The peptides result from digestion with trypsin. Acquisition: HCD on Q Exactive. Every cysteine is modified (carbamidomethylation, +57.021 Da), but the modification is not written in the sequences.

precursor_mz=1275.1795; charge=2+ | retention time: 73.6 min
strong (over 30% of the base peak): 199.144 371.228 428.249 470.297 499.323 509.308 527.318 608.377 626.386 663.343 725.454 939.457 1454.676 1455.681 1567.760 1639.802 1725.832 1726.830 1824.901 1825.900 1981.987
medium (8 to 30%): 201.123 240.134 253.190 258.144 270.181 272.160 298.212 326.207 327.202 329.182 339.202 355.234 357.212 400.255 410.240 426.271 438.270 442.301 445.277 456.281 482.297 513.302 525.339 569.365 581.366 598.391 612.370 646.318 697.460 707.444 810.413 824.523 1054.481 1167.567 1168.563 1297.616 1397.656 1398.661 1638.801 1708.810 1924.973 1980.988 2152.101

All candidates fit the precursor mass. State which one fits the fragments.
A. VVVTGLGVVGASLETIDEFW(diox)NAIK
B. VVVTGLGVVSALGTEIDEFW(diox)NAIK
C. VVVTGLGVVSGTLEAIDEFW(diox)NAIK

B, sequence VVVTGLGVVSALGTEIDEFW(diox)NAIK. Totals of matched b and y ions: 17 for A, 20 for B and 17 for C.

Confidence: 0.90
Explained peaks: 199.144 b2, 201.123 internal VT, 240.134 internal VTG-H2O, 258.144 internal VTG, 270.181 internal LGV, 272.160 internal TGL, 298.212 b3, 327.202 internal GLGV, 329.182 internal TGLG, 357.212 internal VVTG, 371.228 internal VTGL, 428.249 y4-NH3, 438.270 b5-H2O, 445.277 y4, 456.281 b5, 569.365 b6, 598.391 a7, 608.377 b7-H2O, 626.386 b7, 646.318 y5-NH3, 663.343 y5, 697.460 a8, 707.444 b8-H2O, 725.454 b8, 810.413 y6, 824.523 b9, 939.457 y7, 1054.481 y8, 1167.567 y9, 1168.563 y9 isotope, 1397.656 y11, 1398.661 y11 isotope, 1454.676 y12, 1455.681 y12 isotope, 1567.760 y13, 1638.801 y14, 1639.802 y14 isotope, 1708.810 y15-NH3, 1725.832 y15, 1726.830 y15 isotope, 1824.901 y16, 1825.900 y16 isotope, 1980.988 y18